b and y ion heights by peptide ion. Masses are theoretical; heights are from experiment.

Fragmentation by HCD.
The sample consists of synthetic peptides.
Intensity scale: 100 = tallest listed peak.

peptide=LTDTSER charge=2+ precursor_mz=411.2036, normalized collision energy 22
(175.119) 2.0 [y1]
(215.139) 39.0 [b2]
(330.166) 5.0 [b3]
(354.662) 2.0 [y6++]
(391.194) 6.0 [y3]
(492.241) 14.0 [y4]
(607.268) 100.0 [y5]
(708.316) 49.0 [y6]

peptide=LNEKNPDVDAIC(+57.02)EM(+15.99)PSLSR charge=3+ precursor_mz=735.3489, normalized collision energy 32
(175.119) 12.0 [y1]
(228.134) 3.0 [b2]
(262.151) 12.0 [y2]
(280.164) 11.0 [y5++]
(300.161) 3.0 [b5++]
(375.235) 7.0 [y3]
(406.201) 7.0 [b7++]
(455.735) 5.0 [b8++]
(462.267) 8.0 [y4]
(485.272) 18.0 [b4]
(498.218) 21.0 [y8++]
(513.249) 8.0 [b9++]
(548.767) 7.0 [b10++]
(559.320) 100.0 [y5]
(599.315) 20.0 [b5]
(706.355) 28.0 [y6]
(811.394) 14.0 [b7]
(835.398) 32.0 [y7]
(910.463) 7.0 [b8]
(995.428) 70.0 [y8]
(1025.490) 8.0 [b9]
(1096.527) 27.0 [b10]
(1108.513) 12.0 [y9]
(1179.550) 3.0 [y10]
(1209.611) 6.0 [b11]
(1294.577) 6.0 [y11]

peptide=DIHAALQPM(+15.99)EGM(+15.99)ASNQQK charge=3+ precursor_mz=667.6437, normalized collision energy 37
(147.113) 12.0 [y1]
(229.118) 1.0 [b2]
(275.171) 9.0 [y2]
(311.171) 3.0 [b6++]
(366.177) 60.0 [b3]
(375.201) 7.0 [b7++]
(403.230) 7.0 [y3]
(423.727) 6.0 [b8++]
(437.214) 56.0 [b4]
(497.245) 1.0 [b9++]
(508.251) 100.0 [b5]
(517.273) 13.0 [y4]
(590.277) 2.0 [b11++]
(604.305) 24.0 [y5]
(621.336) 57.0 [b6]
(626.768) 11.0 [y11++]
(675.342) 26.0 [y6]
(749.394) 52.0 [b7]
(822.377) 7.0 [y7]
(846.447) 1.0 [b8]
(879.399) 14.0 [y8]
(993.482) 2.0 [b9]
(1008.441) 12.0 [y9]
(1155.477) 2.0 [y10]
(1252.530) 2.0 [y11]

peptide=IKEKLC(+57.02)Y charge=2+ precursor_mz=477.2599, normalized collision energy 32
(182.081) 18.0 [y1]
(242.186) 11.0 [b2]
(342.112) 38.0 [y2]
(371.229) 42.0 [b3]
(386.723) 6.0 [b6++]
(420.718) 56.0 [y6++]
(455.196) 13.0 [y3]
(499.324) 17.0 [b4]
(583.291) 26.0 [y4]
(612.408) 6.0 [b5]
(712.333) 100.0 [y5]
(772.439) 4.0 [b6]
(840.428) 86.0 [y6]

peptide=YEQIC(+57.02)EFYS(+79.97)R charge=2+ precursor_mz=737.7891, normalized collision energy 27
(175.119) 13.0 [y1]
(293.113) 60.0 [b2]
(342.117) 13.0 [y2]
(421.172) 100.0 [b3]
(534.256) 39.0 [b4]
(652.249) 18.0 [y4]
(941.322) 36.0 [y6]
(1054.406) 34.0 [y7]